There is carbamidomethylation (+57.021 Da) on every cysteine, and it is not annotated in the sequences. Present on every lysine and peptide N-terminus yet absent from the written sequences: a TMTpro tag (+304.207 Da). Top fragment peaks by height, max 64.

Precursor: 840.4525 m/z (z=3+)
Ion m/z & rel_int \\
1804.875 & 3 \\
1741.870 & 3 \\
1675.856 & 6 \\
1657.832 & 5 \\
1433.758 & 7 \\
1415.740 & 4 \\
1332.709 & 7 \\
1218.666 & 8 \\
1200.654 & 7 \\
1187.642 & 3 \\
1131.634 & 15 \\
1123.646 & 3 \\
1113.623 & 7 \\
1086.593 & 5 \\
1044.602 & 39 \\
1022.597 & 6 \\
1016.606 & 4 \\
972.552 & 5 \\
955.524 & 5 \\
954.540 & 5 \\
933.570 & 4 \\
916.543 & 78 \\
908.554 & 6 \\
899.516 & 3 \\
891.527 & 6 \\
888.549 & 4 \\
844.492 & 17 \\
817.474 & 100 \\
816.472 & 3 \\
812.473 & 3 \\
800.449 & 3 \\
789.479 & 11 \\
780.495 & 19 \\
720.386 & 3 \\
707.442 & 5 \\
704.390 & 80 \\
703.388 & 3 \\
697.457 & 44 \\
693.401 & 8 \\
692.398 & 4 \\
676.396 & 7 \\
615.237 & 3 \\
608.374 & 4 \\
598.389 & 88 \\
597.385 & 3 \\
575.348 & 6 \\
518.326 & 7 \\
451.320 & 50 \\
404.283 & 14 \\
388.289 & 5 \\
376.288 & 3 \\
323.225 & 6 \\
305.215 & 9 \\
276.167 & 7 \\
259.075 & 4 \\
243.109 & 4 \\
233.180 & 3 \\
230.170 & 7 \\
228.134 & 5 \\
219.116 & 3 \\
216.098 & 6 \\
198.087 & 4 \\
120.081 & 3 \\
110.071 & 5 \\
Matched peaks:
* 451.320 = y1
* 598.389 = y2
* 697.457 = y3
* 844.492 = y4
* 972.552 = y5
* 1086.593 = y6
* 1187.642 = y7
* 404.283 = b1
* 518.326 = b2
* 575.348 = b3
* 704.390 = b4
* 817.474 = b5
* 916.543 = b6
* 1044.602 = b7
* 1131.634 = b8
* 1218.666 = b9
* 1332.709 = b10
* 1433.758 = b11
* 1675.856 = b13
* 780.495 = y4-CH4SO
* 908.554 = y5-CH4SO
* 955.524 = y5-NH3
* 1022.597 = y6-CH4SO
* 1123.646 = y7-CH4SO
* 800.449 = b5-NH3
* 899.516 = b6-NH3
* 1113.623 = b8-H2O
* 1200.654 = b9-H2O
* 1415.740 = b11-H2O
* 1804.875 = b14-H2O
* 376.288 = a1
* 676.396 = a4
* 789.479 = a5
* 888.549 = a6
* 1016.606 = a7
* 198.087 = internal-QS-H2O
* 216.098 = internal-QS
* 228.134 = internal-VQ
* 243.109 = internal-NQ
* 120.081 = immonium F
* 305.215 = intact tag
Suggested sequence: VNGEIVQSSNTNQM(+15.99)VFK
Match confidence: firm, 99%
Theoretical neutral mass: 2518.3347 Da
Error: +0.4 ppm
Explained intensity: 88%
Bonds covered: 16 of 16
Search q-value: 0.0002
Species: Rattus norvegicus
Measured neutral mass: 2518.336 Da
Residues whose order the peaks leave open: none

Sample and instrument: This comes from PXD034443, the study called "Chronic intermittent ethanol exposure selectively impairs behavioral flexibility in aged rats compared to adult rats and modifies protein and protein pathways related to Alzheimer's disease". Sample origin: Rattus norvegicus. Conditions of this sample: material: hippocampus; time: young adult (8 weeks old at start); tmt mix: ethanol gavage and water gavage rats; fraction: 3. Protein cleavage by trypsin. The instrument in this experiment was Q Exactive HF.